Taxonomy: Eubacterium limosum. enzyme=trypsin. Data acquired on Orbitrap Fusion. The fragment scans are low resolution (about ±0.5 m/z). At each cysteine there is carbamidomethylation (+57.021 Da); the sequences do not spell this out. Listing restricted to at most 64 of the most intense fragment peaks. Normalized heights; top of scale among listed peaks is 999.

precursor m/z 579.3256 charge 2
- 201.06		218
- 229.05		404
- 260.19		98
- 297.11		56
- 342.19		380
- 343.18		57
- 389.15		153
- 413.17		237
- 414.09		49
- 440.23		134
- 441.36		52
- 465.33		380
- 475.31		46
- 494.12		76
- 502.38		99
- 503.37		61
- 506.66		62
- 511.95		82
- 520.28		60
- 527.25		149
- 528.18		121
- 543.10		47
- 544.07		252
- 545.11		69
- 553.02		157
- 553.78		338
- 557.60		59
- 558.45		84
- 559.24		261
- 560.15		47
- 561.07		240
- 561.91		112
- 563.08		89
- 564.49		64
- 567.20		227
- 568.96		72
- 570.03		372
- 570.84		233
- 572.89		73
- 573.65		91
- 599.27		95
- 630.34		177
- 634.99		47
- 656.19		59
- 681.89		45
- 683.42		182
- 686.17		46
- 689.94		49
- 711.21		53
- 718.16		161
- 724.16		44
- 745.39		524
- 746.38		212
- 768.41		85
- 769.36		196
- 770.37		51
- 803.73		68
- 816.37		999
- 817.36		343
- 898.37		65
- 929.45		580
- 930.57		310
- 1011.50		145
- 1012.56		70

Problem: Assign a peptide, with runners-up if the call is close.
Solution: DLLADAGLELK (0.99)

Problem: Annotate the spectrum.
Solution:
201.06 a2
229.05 b2
260.19 y2
342.19 b3
389.15 y3
413.17 b4
414.09 b4 13C
465.33 y9++
502.38 y4
559.24 y5
560.15 y5 13C
570.03 prec-H2O++
599.27 b6
630.34 y6
656.19 b7
745.39 y7
746.38 y7 13C
769.36 b8
770.37 b8 13C
816.37 y8
817.36 y8 13C
898.37 b9
929.45 y9
930.57 y9 13C
1011.50 b10
1012.56 b10 13C